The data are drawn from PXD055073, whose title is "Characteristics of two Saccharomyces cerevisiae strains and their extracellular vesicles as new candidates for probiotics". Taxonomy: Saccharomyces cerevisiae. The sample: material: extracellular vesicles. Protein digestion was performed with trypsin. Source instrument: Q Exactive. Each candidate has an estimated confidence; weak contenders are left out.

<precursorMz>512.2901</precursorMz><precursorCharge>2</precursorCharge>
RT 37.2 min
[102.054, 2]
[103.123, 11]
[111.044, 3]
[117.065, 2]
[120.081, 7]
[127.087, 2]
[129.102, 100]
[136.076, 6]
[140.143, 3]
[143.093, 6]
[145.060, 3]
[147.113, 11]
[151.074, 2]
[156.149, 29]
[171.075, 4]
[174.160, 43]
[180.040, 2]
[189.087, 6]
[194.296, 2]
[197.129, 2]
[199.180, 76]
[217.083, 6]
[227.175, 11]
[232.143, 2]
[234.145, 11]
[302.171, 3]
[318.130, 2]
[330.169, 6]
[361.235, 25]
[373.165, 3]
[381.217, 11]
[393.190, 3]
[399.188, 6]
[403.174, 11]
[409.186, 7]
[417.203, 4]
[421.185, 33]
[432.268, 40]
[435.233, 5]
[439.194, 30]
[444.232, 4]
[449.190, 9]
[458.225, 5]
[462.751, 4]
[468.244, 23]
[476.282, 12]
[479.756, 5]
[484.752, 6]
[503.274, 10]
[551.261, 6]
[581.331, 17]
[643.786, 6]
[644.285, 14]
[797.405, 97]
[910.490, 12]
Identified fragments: 102.05 [immonium E] | 120.08 [immonium F] | 129.10 [y1-H2O] | 147.11 [y1] | 199.18 [a2] | 227.18 [b2] | 234.15 [y2] | 330.17 [ISE internal] | 381.22 [y3] | 468.24 [y4] | 581.33 [y5] | 797.41 [y7] | 910.49 [y8]
Likeliest peptide: LISELSFSK
How sure: confident, 99%
Modified residues: none; Elemental formula: C47H78N10O15; Calculated mass: 1022.5648 Da; Explained intensity: 50%; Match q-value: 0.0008; Organism: Saccharomyces cerevisiae; Precursor neutral mass: 1022.566 Da